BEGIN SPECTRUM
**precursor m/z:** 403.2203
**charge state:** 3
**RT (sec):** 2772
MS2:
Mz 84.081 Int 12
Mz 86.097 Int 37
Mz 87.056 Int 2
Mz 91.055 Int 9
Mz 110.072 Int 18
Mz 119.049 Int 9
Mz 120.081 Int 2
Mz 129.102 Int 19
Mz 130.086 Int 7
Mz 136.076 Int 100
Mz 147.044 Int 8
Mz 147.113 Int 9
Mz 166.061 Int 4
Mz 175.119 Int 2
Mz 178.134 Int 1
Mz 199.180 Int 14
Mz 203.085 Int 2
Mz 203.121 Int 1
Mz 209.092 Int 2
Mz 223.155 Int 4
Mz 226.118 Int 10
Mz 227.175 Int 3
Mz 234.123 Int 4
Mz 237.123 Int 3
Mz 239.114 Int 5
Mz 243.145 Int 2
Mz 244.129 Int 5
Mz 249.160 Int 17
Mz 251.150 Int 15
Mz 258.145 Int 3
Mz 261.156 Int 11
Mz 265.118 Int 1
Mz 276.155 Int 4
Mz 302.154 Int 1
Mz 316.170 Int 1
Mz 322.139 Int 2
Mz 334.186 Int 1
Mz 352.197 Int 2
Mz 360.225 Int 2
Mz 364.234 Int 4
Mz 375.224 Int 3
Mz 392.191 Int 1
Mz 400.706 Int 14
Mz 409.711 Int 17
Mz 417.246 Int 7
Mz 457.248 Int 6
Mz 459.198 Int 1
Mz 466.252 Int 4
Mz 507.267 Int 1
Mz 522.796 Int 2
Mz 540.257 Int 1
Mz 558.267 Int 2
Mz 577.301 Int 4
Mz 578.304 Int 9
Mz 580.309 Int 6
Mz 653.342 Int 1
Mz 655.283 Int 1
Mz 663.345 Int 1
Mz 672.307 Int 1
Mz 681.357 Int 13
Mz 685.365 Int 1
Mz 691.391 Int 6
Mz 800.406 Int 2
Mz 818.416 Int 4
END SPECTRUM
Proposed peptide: YLLHTYGVNK
Assignment confidence: 99%
Elemental formula: C57H86N14O15 | Calculated monoisotopic mass: 1206.6397 Da | Mass error: -0.5 ppm | Matched intensity: 79% | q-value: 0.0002 | Source protein: Putative lipoprotein (PBR_2389, D8DUB3) | Residues: 218-227 | Protein's organism: Segatella baroniae | Observed mass: 1206.639 Da
Annotated peaks: imm K-NH3 at 84.081 | imm L/I at 86.097 | imm N at 87.056 | imm H at 110.072 | y1-H2O+ at 129.102 | y1-NH3+ at 130.086 | imm Y at 136.076 | y1+ at 147.113 | internal-LL-CO at 199.180 | internal-LH-CO at 223.155 | internal-LL at 227.175 | internal-TY-CO at 237.123 | internal-HT at 239.114 | y2-H2O+ at 243.145 | y2-NH3+ at 244.129 | a2+ at 249.160 | internal-LH at 251.150 | y2+ at 261.156 | internal-TY at 265.118 | internal-TYG at 322.139 | internal-LHT-H2O at 334.186 | internal-LHT at 352.197 | y3+ at 360.225 | internal-LLH at 364.234 | y7-H2O++ at 400.706 | y7++ at 409.711 | y4+ at 417.246 | y8-H2O++ at 457.248 | internal-HTYG at 459.198 | y8++ at 466.252 | y9++ at 522.796 | y5+ at 580.309 | y6-H2O+ at 663.345 | y6+ at 681.357 | y7-H2O+ at 800.406 | y7+ at 818.416

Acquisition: The biological source of the sample is Segatella baroniae B14. Sample details: strain: B14; material: cells; medium: M2-B. Peptides were produced with trypsin as the protease. Setup: Q Exactive HF, HCD.